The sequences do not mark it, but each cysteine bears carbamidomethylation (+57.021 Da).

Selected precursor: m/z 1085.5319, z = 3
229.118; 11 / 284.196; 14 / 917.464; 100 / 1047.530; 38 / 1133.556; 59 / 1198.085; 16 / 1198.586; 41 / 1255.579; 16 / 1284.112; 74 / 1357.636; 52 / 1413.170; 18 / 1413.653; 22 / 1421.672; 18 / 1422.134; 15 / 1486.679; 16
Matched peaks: [(917.464, "y16++"), (1047.530, "y18++ +FI"), (1133.556, "y20++ +GD"), (1198.085, "y21++ +E"), (1255.579, "y22++ +D"), (1284.112, "y23++ +G"), (1357.636, "y24++ +F"), (284.196, "b3 +ALV"), (1421.672, "b13"), (1413.170, "y25-NH3++"), (229.118, "VE internal"), (1198.586, "y21++ M+1")]
Top hit: ALVEQFGDEGDFIPAYSAQDFVNALERPR (confidence 0.90)
Modifications: none
Calculated mass: 3253.5680 Da
Precursor mass error: +1.8 ppm
Explained intensity: 90%
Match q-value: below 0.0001
From protein: 6-phosphogluconate dehydrogenase, decarboxylating (RAM_02020, A0A9R0NQT7)
Location: 42-70
Measured neutral mass: 3253.574 Da
Order not fixed by the main ion series: A1-V3, E4-Q5, G10-D11, F12-I13, P14-R29

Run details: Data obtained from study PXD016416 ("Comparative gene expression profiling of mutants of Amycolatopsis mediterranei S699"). Material from Amycolatopsis mediterranei S699 was analysed. Recorded for this sample: material: cells. Peptides were generated by digestion with trypsin. What were the spectra measured on? Q Exactive.